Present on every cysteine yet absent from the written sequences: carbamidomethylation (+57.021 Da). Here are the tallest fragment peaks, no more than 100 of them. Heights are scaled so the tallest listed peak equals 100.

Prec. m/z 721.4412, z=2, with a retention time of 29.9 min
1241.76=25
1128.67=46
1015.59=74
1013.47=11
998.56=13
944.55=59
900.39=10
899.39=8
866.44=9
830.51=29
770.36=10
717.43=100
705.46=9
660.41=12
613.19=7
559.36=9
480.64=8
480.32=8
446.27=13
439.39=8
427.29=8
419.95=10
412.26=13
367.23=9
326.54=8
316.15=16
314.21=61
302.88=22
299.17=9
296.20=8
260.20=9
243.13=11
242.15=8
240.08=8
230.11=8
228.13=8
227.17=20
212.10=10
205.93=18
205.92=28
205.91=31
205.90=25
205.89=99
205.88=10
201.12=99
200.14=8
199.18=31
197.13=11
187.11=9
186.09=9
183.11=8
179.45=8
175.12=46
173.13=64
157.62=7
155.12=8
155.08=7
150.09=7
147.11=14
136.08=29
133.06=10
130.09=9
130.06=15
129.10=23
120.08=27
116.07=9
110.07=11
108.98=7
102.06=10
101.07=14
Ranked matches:
* TVLLANIGTISAIR	high
PTMs: none
Chemical formula: C64H116N18O19
Theoretical neutral mass: 1440.8664 Da
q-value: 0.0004
Protein's organism: Mus musculus
Measured neutral mass: 1440.868 Da
Order taken from the database: T1-V2, S11-I13
Labelled peaks: y1+ = 175.12, y4+ = 446.27, y5+ = 559.36, y6+ = 660.41, y7+ = 717.43, y8+ = 830.51, y9+ = 944.55, y10+ = 1015.59, y11+ = 1128.67, y12+ = 1241.76, b2+ = 201.12, b3+ = 314.21, b4+ = 427.29, y10-NH3+ = 998.56, b2-H2O+ = 183.11, b3-H2O+ = 296.20, b5-H2O+ = 480.32, a2+ = 173.13, internal-AN = 186.09, internal-LL-CO = 199.18, internal-NI-CO = 200.14, internal-LL = 227.17, internal-NI = 228.13, internal-LAN = 299.17, internal-LLAN = 412.26

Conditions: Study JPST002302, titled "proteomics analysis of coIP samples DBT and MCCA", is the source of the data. The sample was obtained from Mus musculus. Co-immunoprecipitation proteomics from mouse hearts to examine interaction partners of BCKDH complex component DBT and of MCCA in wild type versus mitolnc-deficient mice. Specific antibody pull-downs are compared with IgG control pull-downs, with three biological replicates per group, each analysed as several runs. Sample details: treatment: IgG control pull-down. Digestion of the proteins employed trypsin. The instrument was Q Exactive, and the fragmentation method was HCD.